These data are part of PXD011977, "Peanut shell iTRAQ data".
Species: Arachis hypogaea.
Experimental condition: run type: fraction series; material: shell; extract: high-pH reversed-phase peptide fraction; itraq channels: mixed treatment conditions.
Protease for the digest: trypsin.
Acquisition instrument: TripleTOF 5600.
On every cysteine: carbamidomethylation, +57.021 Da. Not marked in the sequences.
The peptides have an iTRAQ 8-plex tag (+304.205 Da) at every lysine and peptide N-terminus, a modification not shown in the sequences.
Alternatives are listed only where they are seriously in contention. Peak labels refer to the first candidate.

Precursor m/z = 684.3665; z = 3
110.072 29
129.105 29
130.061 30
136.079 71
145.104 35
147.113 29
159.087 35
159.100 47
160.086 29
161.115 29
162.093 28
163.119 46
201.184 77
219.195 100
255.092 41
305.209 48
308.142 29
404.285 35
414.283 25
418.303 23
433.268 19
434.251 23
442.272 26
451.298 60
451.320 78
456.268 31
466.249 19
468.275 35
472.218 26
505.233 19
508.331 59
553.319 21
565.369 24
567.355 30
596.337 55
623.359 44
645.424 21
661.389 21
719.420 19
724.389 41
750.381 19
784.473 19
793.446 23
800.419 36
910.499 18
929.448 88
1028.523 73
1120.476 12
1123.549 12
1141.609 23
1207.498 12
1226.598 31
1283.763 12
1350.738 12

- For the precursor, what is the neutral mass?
  By the relation M = (m/z − 1.00728) × 3, M is 2050.078 Da.

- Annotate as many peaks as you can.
  - 305.21: tag ion
- 451.32: y1
- 468.28: b1
- 508.33: y2
- 553.32: y7-NH3(2+)
- 596.34: b2
- 623.36: y3
- 800.42: b4
- 910.50: y5
- 929.45: b5
- 1028.52: b6
- 1141.61: b7

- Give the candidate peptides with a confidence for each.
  {"YQFGEVIWTDGK": "99%"}

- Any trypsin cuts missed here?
  Missed cleavages: none.

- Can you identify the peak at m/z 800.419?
  m/z 800.419 is b4: the first 4 residues (YQFG), charge 1+.

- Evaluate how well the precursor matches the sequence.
  The calculated m/z equals 684.3734; accordingly, the error equals -10.1 ppm.

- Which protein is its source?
  Subtilisin-like protease (Ahy_B04g073500, A0A444ZQJ8), residues 785 to 796 (other genes whose proteins hold it: 1).